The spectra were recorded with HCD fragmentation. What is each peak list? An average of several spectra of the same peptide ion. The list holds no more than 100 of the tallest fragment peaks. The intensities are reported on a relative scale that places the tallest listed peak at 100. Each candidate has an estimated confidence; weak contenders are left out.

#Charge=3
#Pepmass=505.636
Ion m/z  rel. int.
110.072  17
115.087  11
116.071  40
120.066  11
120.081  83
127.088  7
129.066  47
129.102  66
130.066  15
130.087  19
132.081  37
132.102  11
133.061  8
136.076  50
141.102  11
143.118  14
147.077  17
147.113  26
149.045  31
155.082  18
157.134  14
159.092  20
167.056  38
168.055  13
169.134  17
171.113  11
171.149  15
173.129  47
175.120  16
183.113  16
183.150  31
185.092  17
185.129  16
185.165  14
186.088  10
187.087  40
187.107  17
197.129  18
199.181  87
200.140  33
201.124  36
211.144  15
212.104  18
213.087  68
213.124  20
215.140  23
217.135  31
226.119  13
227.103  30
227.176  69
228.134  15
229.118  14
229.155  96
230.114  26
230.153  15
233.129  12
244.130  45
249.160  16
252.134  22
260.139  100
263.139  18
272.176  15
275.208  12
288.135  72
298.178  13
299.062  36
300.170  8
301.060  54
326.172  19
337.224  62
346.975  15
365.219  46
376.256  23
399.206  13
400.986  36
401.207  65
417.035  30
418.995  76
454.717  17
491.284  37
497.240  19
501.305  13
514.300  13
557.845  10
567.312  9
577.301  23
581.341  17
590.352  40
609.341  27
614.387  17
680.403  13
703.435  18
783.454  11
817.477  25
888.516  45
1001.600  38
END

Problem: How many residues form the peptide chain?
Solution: Residue count: 13.

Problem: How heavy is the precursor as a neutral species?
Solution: Subtract 1.00728 from the m/z and multiply the result by 3: 1513.886 Da.

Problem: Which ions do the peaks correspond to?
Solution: y(1) +K 147.113, y(2) +K 275.208, y(3) +T 376.256, y(4) +D 491.284, y(5) +V 590.352, y(6) +L 703.435, y(7) +N 817.477, y(8) +A 888.516, y(9) +L 1001.600, y(9)++ 501.305, y(10)++ +L 557.845, y(11)++ +L 614.387, b(2) +TW 288.135, b(4) +LL 514.300, y(1)-H2O 129.102, y(1)-NH3 130.087, a(2) 260.139, immonium W 159.092

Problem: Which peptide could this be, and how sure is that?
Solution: TWLLLANLVDTKK (confidence 99%)

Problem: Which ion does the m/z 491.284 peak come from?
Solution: mz=491.284; ion=y(4); description=the last 4 residues (DTKK), charge 1+

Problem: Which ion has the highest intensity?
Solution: m/z 260.139 is identified as a(2), representing the first 2 residues (TW), charge 1+, minus CO.